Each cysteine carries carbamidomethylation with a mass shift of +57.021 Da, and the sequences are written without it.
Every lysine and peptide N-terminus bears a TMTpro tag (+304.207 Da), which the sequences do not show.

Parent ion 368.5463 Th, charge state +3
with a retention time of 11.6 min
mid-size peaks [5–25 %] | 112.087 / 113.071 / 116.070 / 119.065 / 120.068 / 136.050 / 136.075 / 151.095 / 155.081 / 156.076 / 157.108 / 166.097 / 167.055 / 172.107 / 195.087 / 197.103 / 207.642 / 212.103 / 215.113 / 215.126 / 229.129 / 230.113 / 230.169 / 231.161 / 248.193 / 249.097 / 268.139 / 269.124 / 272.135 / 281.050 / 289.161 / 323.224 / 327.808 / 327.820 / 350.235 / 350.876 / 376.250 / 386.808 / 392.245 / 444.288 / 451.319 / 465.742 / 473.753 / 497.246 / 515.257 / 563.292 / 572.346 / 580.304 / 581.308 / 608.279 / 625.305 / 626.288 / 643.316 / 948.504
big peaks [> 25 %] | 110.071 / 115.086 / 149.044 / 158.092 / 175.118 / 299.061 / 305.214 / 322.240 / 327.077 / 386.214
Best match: RQEPGGR
Certainty: 0.99
Mods: only the fixed ones | Matched intensity: 39% | Backbone bonds with an ion: 5 of 6 | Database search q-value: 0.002
Annotation:
175.12,y1
386.21,y4
305.21,intact tag
158.09,y1-NH3
112.09,R-NH3 immonium
643.32,y6
626.29,y6-NH3
289.16,y3
515.26,y5
272.14,y3-NH3
212.10,internal PGG
625.31,y6-H2O
572.35,b2-NH3
497.25,y5-H2O
157.11,y1-H2O
215.11,y2-NH3
231.16,b1++

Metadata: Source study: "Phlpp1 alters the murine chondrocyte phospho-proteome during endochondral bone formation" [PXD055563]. Taxonomy: Mus musculus. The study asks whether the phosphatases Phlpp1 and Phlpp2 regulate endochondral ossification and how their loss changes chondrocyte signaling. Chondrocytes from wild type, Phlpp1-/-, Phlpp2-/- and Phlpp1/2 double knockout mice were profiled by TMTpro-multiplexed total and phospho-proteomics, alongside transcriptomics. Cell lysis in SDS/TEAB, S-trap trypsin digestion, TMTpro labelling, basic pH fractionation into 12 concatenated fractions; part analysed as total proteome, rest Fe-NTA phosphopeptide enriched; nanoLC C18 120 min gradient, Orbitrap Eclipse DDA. Sample details: material: chondrocytes; extract: total protein (unenriched); fraction: 03. Cleavage enzyme: trypsin.